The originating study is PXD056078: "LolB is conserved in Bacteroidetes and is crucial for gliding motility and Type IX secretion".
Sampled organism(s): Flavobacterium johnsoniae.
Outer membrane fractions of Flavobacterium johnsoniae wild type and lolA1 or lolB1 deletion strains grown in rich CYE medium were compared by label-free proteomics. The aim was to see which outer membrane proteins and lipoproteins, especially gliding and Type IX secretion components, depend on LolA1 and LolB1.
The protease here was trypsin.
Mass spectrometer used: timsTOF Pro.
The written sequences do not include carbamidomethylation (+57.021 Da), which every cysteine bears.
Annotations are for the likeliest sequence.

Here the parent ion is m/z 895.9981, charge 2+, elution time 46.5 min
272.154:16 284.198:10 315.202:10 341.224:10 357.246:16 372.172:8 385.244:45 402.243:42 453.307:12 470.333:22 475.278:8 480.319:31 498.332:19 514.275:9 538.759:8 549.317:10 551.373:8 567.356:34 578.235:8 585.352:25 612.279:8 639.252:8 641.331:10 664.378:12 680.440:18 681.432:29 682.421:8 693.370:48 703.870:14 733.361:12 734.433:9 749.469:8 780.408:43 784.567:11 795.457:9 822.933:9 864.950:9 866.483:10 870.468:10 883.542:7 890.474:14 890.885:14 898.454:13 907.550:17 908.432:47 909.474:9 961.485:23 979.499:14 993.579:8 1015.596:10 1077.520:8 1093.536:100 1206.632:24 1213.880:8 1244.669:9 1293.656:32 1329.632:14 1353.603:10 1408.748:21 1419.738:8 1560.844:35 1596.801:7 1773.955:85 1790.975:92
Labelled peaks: y3 +INR 402.243 | y4 +F 549.317 | y6 +GS 693.370 | y7 +S 780.408 | y9 +AQ 979.499 | y10 +N 1093.536 | y11 +I 1206.632 | y12 +S 1293.656 | y13^2 +L 703.870 | b4 385.244 | b5 +L 498.332 | b6 +S 585.352 | b9 +INA 883.542 | y9-H2O 961.485 | y10-NH3^2 538.759 | b5-H2O 480.319 | b6-H2O 567.356 | b7-H2O 680.440 | b8-NH3 795.457 | b9-NH3 866.483 | b10-H2O 993.579 | a5 470.333 | precursor 1790.975 | int IGL 284.198
Candidate peptides:
1. TIGLLSINAQSGSFINR, probability 99%
Modified residues: none
Theoretical neutral mass: 1789.9686 Da
Error: +7.3 ppm
Backbone bonds with an ion: 10 of 16